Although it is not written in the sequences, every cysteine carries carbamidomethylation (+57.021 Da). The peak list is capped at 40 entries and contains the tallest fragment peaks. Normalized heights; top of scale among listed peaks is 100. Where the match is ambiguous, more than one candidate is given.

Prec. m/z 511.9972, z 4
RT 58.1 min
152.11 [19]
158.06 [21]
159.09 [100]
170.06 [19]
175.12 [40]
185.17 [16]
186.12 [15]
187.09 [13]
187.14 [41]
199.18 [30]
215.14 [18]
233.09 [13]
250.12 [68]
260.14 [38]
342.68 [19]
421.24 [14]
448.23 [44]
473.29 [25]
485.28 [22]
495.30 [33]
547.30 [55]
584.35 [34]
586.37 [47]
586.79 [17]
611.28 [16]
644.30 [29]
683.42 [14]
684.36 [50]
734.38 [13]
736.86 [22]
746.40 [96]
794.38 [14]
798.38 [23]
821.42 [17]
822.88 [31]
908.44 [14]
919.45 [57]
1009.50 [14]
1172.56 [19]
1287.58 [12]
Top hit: LTWGDGKDYTSHHVSWR
Assignment confidence: secure, 99%
Molecular formula: C92H129N27O27; Theoretical neutral mass: 2043.9551 Da; Share of listed intensity explained: 46%; Bonds covered: 12 of 16; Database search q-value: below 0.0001; From protein: 30K protein 14 (119628327, H9B447); Organism: Bombyx mori; Order not shown by the fragments: L1-T2, G6-K7, T10-S11, S15-W16
What each peak is:
152.11 [19] <?>
158.06 [21] <?>
159.09 [100] <W immonium>
170.06 [19] <?>
175.12 [40] <y(1)>
185.17 [16] <?>
186.12 [15] <internal GK>
187.09 [13] <?>
187.14 [41] <a(2)>
199.18 [30] <?>
215.14 [18] <b(2)>
233.09 [13] <?>
250.12 [68] <?>
260.14 [38] <?>
342.68 [19] <y(5)^2>
421.24 [14] <?>
448.23 [44] <y(3)>
473.29 [25] <?>
485.28 [22] <?>
495.30 [33] <?>
547.30 [55] <y(4)>
584.35 [34] <?>
586.37 [47] <?>
586.79 [17] <y(9)^2>
611.28 [16] <?>
644.30 [29] <y(10)^2>
683.42 [14] <?>
684.36 [50] <y(5)>
734.38 [13] <?>
736.86 [22] <y(12)^2>
746.40 [96] <?>
794.38 [14] <y(13)^2>
798.38 [23] <?>
821.42 [17] <y(6)>
822.88 [31] <y(14)^2>
908.44 [14] <?>
919.45 [57] <?>
1009.50 [14] <y(8)>
1172.56 [19] <y(9)>
1287.58 [12] <y(10)>

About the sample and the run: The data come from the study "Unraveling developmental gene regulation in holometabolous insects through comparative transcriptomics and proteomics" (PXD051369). The sample was prepared from Bombyx mori. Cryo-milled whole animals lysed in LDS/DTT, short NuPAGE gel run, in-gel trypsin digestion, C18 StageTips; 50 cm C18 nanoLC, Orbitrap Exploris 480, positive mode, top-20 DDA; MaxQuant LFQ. Sample conditions: material: whole animal; time: pupa, day 3 post-pupation; stage: pupa. Digestion: trypsin. Peptides were fragmented with HCD and the spectra were recorded on Orbitrap Exploris 480.